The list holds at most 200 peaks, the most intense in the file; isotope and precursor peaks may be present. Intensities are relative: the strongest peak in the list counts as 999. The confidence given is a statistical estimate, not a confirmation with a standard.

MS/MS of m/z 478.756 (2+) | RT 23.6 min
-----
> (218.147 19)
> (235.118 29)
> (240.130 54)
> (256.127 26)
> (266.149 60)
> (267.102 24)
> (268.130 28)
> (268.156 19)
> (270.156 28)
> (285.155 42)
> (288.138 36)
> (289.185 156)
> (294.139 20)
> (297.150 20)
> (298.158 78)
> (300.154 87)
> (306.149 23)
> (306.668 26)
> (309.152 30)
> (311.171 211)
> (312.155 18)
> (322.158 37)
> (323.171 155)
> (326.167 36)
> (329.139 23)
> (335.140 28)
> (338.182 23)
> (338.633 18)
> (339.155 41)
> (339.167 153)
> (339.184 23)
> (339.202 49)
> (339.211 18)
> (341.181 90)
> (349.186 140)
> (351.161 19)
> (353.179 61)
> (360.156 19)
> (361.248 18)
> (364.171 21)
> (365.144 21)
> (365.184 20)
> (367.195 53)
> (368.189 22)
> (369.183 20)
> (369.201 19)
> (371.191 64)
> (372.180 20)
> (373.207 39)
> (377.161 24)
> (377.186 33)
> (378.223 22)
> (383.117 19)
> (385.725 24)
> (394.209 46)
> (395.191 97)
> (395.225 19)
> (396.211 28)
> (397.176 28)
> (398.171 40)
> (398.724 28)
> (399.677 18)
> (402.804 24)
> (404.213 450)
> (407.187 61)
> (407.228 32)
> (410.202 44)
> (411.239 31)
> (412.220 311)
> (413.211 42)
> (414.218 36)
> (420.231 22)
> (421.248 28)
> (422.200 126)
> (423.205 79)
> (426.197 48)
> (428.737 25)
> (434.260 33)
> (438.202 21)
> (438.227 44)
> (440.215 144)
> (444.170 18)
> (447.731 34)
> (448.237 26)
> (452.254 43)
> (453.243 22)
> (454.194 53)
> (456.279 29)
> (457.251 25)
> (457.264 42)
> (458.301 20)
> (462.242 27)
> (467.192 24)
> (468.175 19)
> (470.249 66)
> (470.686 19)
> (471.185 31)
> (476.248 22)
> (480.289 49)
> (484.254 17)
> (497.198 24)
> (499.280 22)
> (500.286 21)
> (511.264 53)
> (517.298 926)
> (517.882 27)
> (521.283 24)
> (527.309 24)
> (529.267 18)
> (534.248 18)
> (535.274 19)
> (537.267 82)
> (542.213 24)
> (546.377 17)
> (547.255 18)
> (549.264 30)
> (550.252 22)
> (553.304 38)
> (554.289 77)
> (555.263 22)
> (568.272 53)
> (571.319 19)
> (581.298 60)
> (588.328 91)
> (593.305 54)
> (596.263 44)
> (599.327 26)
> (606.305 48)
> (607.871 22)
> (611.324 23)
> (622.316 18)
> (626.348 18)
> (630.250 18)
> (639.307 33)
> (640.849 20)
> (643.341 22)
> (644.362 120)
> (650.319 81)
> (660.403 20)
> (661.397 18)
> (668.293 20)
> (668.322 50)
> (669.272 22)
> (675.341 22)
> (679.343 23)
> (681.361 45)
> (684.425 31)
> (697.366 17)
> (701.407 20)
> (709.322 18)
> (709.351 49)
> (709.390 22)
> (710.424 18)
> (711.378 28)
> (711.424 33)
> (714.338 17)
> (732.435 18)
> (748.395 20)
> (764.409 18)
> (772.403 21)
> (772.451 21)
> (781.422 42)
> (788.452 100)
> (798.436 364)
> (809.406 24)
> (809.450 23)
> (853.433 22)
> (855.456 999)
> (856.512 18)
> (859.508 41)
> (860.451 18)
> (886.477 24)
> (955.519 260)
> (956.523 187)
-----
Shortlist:
1. EAPAALQEK (85%)
Modifications: none | Elemental formula: C41H69N11O15 | Intensity explained: 27% | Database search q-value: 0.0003 | Species: Caulobacter vibrioides | Observed mass: 955.497 Da | Order taken from the database: E1-A4, E8-K9
Interpreted peaks: 404.21: y3, 517.30: y4, 588.33: y5, 369.18: b4, 440.22: b5, 553.30: b6, 681.36: b7, 499.28: y4-H2O, 571.32: y5-NH3, 809.45: y8-H2O, 351.16: b4-H2O, 422.20: b5-H2O, 341.18: a4, 412.22: a5, 470.25: precursor-NH3++, 311.17: int(APAA), 371.19: int(LQE)

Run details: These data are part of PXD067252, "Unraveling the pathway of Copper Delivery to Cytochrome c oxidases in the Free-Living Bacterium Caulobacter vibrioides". Sample origin: Caulobacter vibrioides NA1000. The protease here was trypsin. MS/MS acquired on timsTOF Pro.